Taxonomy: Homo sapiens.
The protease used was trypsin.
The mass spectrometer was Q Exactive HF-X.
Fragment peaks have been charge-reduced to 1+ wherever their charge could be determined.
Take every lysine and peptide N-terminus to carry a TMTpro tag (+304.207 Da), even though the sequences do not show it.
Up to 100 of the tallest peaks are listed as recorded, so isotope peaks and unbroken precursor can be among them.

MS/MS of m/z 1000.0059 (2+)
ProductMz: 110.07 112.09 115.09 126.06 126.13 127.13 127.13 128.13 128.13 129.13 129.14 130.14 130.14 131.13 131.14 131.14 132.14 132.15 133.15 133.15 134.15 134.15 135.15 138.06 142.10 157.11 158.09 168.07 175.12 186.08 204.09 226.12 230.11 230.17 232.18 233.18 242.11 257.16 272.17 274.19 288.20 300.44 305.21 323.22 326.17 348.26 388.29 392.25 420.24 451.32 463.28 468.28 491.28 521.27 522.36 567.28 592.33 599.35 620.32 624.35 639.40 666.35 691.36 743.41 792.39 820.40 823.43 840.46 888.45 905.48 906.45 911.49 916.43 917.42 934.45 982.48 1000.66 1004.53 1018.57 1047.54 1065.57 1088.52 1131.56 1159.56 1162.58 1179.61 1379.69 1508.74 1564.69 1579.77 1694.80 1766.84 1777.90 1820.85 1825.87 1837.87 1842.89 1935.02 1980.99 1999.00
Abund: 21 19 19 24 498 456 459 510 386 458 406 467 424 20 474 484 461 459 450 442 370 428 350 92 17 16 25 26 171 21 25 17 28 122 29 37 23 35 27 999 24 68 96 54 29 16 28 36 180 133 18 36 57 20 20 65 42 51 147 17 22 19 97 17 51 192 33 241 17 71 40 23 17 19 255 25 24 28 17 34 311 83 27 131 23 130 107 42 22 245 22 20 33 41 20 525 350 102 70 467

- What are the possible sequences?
  DAEAENPGAPGSPLN[Deamidated]VR (confidence 99%)

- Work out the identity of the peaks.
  {"175.12": "y1", "274.19": "y2", "599.35": "y5", "743.41": "y7", "840.46": "y8", "911.49": "y9", "1065.57": "y11", "1179.61": "y12", "1379.69": "y14", "1508.74": "y15", "1579.77": "y16", "420.24": "b1", "491.28": "b2", "620.32": "b3", "691.36": "b4", "820.40": "b5", "934.45": "b6", "1088.52": "b8", "1159.56": "b9", "157.11": "y1-H2O", "158.09": "y1-NH3", "257.16": "y2-NH3", "823.43": "y8-NH3", "1162.58": "y12-NH3", "916.43": "b6-H2O", "917.42": "b6-NH3", "392.25": "a1", "463.28": "a2", "592.33": "a3", "906.45": "a6", "1131.56": "a9", "1999.00": "precursor", "226.12": "int. PGA", "242.11": "int. PGS", "326.17": "int. PLN[Deamidated]", "567.28": "int. PGSPLN[Deamidated]", "112.09": "immonium R-NH3", "305.21": "cleaved tag", "126.13": "reporter", "127.13": "reporter", "127.13": "reporter", "128.13": "reporter", "128.13": "reporter", "129.13": "reporter", "129.14": "reporter", "130.14": "reporter", "130.14": "reporter", "131.13": "reporter", "131.14": "reporter", "131.14": "reporter", "132.14": "reporter", "132.15": "reporter", "133.15": "reporter", "133.15": "reporter", "134.15": "reporter", "134.15": "reporter", "135.15": "reporter"}

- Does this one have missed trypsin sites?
  Missed cleavages: none.

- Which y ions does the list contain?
  y1, y2, y5, y7, y8, y9, y11, y12, y14, y15 and y16.

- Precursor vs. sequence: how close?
  From the calculated m/z, 1000.0062, an error of -0.3 ppm follows.

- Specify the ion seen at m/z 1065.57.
  Ion: y11. m/z: 1065.57. Corresponds to the last 11 residues (PGAPGSPLNVR), charge 1+.